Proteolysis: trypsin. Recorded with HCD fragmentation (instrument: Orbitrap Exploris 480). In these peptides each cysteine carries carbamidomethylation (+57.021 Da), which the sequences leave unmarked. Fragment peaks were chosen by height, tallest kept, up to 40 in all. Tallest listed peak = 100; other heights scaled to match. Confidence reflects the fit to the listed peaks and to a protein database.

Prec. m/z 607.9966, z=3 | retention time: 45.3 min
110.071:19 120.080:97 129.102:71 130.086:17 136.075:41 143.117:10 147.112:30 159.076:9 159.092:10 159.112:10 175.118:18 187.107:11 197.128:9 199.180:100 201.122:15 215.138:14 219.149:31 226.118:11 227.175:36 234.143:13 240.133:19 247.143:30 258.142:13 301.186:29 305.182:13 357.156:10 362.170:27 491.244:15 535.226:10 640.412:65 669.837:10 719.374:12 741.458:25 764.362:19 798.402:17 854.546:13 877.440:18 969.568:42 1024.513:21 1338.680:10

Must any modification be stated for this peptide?
No modifications to list.

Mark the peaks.
y1 +K = 147.112; y2 +S = 234.143; y3 +A = 305.182; y5 +AD = 491.244; y7 +CI = 764.362; y8 +I = 877.440; y9 +F = 1024.513; y12 +ADK = 1338.680; y12^2 = 669.837; y13^2 +V = 719.374; y15^2 +AS = 798.402; b2 +II = 227.175; y1-H2O = 129.102; y1-NH3 = 130.086; a2 = 199.180; int(AS) = 159.076; int(SV-CO) = 159.112; int(SV) = 187.107; int(ASV-H2O) = 240.133; int(ASV) = 258.142; immonium F = 120.080

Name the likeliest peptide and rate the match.
IIASVADKFICIADASK
Confidence in the match: 99%
Likely also present: VFDLTPAAIIR [z=2] - y1 = 175.118; b2 = 247.143; b3 = 362.170; y6 = 640.412; y7 = 741.458; y8 = 854.546; y9 = 969.568